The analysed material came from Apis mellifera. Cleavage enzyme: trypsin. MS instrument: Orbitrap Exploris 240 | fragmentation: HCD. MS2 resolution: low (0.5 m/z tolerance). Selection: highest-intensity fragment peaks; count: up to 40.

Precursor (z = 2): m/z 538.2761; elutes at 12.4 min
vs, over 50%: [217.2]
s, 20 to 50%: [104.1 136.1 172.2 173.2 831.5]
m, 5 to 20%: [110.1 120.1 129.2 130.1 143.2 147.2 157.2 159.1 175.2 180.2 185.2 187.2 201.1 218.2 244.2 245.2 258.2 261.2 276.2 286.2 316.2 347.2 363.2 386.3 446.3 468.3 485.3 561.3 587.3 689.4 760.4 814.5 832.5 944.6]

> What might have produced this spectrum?
MLAAQDVAEK, probability 0.99

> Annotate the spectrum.
129.2  y1-H2O
147.2  y1
217.2  a2
245.2  b2
258.2  y2-H2O
276.2  y2
316.2  b3
347.2  y3
446.3  y4
561.3  y5
689.4  y6
760.4  y7
814.5  y8-NH3
831.5  y8
832.5  y8+i
944.6  y9

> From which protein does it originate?
40S ribosomal protein S14 (Rps14, A0A7M6UPZ6), residues 75 to 84.

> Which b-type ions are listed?
b2 and b3.

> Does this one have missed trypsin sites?
None.

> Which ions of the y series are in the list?
y1, y2, y3, y4, y5, y6, y7, y8 and y9.